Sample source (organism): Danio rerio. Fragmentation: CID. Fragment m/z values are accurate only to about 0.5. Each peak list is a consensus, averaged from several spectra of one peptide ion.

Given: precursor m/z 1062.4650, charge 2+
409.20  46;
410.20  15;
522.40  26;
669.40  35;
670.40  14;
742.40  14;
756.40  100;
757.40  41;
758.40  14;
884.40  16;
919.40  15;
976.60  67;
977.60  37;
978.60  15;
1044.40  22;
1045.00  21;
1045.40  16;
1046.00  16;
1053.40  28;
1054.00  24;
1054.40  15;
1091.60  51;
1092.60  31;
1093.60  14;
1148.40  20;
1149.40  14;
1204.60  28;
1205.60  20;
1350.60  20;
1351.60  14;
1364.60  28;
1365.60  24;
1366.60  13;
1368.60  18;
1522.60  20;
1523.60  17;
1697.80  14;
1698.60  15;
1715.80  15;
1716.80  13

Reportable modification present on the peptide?
Yes, namely carbamidomethylation on C8.

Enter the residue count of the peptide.
18 amino acid residues.

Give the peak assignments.
409.20 = y3 | 410.20 = y3 13C | 522.40 = y4 | 669.40 = y5 | 670.40 = y5 13C | 742.40 = b7-H2O | 756.40 = y6 | 757.40 = y6 13C | 919.40 = y7 | 976.60 = y8 | 977.60 = y8 13C | 1053.40 = prec-H2O(2+) | 1091.60 = y9 | 1092.60 = y9 13C | 1148.40 = b10 | 1149.40 = b10 13C | 1204.60 = y10 | 1350.60 = b12-H2O | 1351.60 = b12-H2O 13C | 1364.60 = y11 | 1365.60 = y11 13C | 1368.60 = b12 | 1522.60 = y13 | 1523.60 = y13 13C | 1697.80 = b15-H2O | 1715.80 = b15 | 1716.80 = b15 13C

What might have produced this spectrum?
ELDEDGTC(cam)LDGYSFIFSR
P(correct): 0.99

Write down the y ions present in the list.
y3, y4, y5, y6, y7, y8, y9, y10, y11 and y13.

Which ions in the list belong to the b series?
b10, b12 and b15.